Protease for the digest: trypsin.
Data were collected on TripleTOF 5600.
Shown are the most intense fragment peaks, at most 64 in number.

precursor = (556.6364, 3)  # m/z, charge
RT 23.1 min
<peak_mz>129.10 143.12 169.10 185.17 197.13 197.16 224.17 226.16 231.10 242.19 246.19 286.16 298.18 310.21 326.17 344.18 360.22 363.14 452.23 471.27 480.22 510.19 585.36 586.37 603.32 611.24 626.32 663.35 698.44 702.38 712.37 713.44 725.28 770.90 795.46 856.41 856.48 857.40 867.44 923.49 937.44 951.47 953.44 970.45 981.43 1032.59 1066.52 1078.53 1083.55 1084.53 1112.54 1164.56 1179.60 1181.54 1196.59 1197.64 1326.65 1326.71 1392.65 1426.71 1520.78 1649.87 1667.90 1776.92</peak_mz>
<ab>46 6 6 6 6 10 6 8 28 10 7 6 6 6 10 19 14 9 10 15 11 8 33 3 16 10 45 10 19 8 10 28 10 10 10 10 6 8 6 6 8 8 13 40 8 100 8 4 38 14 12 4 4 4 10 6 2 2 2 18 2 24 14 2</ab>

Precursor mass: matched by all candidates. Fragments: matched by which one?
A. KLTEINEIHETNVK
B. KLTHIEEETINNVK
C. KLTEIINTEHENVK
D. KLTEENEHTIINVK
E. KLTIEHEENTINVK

C, which is KLTEIINTEHENVK.

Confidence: very high, 99%
Peak assignments:
y(1)-H2O: 129.10
b(2)-H2O: 224.17
b(2): 242.19
internal LTE-H2O: 326.17
internal LTE: 344.18
y(3): 360.22
internal HENV: 480.22
internal EHEN: 510.19
b(5): 585.36
y(5): 626.32
y(11)++: 663.35
b(6): 698.44
b(7)-NH3: 795.46
y(7): 856.41
y(8)-NH3: 953.44
y(8): 970.45
y(9)-NH3: 1066.52
y(9): 1083.55
y(10)-NH3: 1179.60
y(12): 1426.71
parent: 1667.90